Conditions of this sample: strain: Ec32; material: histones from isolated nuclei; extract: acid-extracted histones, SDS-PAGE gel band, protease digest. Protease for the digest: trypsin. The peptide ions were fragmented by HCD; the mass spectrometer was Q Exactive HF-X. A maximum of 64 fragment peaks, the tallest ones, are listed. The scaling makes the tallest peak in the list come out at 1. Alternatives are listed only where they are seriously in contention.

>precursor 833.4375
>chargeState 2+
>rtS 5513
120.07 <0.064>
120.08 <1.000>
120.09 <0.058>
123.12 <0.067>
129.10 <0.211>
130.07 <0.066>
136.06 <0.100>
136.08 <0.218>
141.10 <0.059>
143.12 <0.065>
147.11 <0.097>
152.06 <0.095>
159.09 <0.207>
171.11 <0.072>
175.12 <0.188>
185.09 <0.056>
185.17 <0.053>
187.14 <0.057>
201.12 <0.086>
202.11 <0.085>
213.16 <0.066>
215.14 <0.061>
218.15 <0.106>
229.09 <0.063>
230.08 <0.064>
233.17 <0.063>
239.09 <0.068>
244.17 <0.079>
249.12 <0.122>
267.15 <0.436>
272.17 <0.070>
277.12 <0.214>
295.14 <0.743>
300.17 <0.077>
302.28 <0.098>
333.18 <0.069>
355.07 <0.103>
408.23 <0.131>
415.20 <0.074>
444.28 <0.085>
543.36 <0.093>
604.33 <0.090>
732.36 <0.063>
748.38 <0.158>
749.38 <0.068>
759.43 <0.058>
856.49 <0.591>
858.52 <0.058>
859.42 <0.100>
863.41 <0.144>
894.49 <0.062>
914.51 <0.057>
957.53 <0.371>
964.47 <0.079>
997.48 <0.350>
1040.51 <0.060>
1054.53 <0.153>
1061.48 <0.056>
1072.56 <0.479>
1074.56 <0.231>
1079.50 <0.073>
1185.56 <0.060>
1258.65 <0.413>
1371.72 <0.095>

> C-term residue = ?
Residue: arginine (R).

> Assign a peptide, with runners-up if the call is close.
FFLWDTPSEGLVVR - 99%

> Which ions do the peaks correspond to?
- F immonium, 120.08
- int. GL-CO, 143.12
- W immonium, 159.09
- int. GL, 171.11
- y1, 175.12
- int. PS, 185.09
- int. LV-CO, 185.17
- int. LV, 213.16
- a2, 267.15
- int. LW-CO, 272.17
- b2, 295.14
- int. LW, 300.17
- b3, 408.23
- int. LWD, 415.20
- y5, 543.36
- y7, 759.43
- y8, 856.49
- y9, 957.53
- y10, 1072.56
- y11, 1258.65
- y12, 1371.72